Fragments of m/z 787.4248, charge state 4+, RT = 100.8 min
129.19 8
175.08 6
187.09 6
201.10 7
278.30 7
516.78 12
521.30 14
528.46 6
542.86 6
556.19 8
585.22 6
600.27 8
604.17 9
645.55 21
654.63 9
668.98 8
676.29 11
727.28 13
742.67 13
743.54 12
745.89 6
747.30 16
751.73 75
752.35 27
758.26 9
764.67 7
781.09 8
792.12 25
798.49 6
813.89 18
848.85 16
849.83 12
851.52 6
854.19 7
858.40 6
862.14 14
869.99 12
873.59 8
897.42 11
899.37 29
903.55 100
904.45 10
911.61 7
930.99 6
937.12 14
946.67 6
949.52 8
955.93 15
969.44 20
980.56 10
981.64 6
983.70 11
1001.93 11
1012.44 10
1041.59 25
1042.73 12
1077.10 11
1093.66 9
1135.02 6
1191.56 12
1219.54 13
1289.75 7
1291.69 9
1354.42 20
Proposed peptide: SGPPTPDDLDELLTLVWKKPAFFVAHPR
Match probability: 99%
Lower-ranked matches: none
Monoisotopic mass: 3145.6601 Da; Precursor mass error: +3.2 ppm; Cleavages seen: 14 of 27; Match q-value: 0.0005; Neutral mass: 3145.670 Da
Fragment ions:
129.19 8 unassigned
175.08 6 y1
187.09 6 unassigned
201.10 7 unassigned
278.30 7 unassigned
516.78 12 unassigned
521.30 14 y9++
528.46 6 unassigned
542.86 6 unassigned
556.19 8 unassigned
585.22 6 unassigned
600.27 8 unassigned
604.17 9 unassigned
645.55 21 unassigned
654.63 9 unassigned
668.98 8 unassigned
676.29 11 unassigned
727.28 13 unassigned
742.67 13 y12++
743.54 12 unassigned
745.89 6 unassigned
747.30 16 unassigned
751.73 75 unassigned
752.35 27 unassigned
758.26 9 unassigned
764.67 7 unassigned
781.09 8 unassigned
792.12 25 y13++
798.49 6 unassigned
813.89 18 unassigned
848.85 16 y14++
849.83 12 unassigned
851.52 6 unassigned
854.19 7 unassigned
858.40 6 unassigned
862.14 14 unassigned
869.99 12 unassigned
873.59 8 y7
897.42 11 unassigned
899.37 29 y15++
903.55 100 y23+++
904.45 10 unassigned
911.61 7 unassigned
930.99 6 unassigned
937.12 14 y24+++
946.67 6 y16-H2O++
949.52 8 unassigned
955.93 15 y16++
969.44 20 y25+++
980.56 10 b18-H2O++
981.64 6 unassigned
983.70 11 unassigned
1001.93 11 y26+++
1012.44 10 y17++
1041.59 25 y9
1042.73 12 y9 isotope
1077.10 11 y18++
1093.66 9 unassigned
1135.02 6 unassigned
1191.56 12 unassigned
1219.54 13 b12-H2O
1289.75 7 unassigned
1291.69 9 unassigned
1354.42 20 y23++

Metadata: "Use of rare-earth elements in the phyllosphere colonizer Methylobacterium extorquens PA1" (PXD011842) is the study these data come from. Source species: Methylorubrum extorquens PA1. Proteins were digested with trypsin. For these measurements the instrument was Orbitrap Fusion and fragmentation was done by HCD. Low-resolution MS/MS; allow 0.5 m/z on fragment masses.